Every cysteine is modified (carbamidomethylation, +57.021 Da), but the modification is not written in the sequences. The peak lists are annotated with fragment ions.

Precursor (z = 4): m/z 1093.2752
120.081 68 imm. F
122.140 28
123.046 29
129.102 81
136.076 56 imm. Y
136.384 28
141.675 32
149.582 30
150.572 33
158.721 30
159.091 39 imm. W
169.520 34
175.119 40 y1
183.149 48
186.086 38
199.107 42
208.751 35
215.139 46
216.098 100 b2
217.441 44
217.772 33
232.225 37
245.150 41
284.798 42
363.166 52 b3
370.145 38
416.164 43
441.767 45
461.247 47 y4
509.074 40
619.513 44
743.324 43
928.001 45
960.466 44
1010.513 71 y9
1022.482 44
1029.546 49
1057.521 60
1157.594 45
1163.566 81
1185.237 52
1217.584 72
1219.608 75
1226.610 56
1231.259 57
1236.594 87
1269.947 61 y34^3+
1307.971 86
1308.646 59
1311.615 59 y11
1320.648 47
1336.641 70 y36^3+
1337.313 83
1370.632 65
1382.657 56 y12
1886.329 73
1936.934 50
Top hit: TNFSLTGPLGDEFSFRLYGNLDKTQADAWDINQGHQSAR
Confidence in the match: low
Not ruled out: none found
Neutral mass: 4369.072 Da

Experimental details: Species of origin: Escherichia coli. Escherichia coli K12 cells were grown with the photo-reactive amino acid photo-leucine and UV crosslinked in vivo; the membrane fraction was digested and crosslinked peptides enriched by strong cation exchange and size-exclusion chromatography. The crosslinks serve as distance restraints for AlphaLink, a modified AlphaFold2 that integrates experimental contacts into structure prediction. Recorded for this sample: run type: fraction series; strain: K12; material: cells; treatment: photo-leucine labelling and in-cell UV crosslinking; dose: 0.75 mM photo-leucine; time: 22 h growth; medium: M9 minimal medium with 0.2% glucose; extract: membrane fraction, crosslinked peptides enriched by SCX and SEC; fraction: SCX20_SEC6. Enzymatic digestion was performed using trypsin. Analysis was carried out on Orbitrap Fusion Lumos.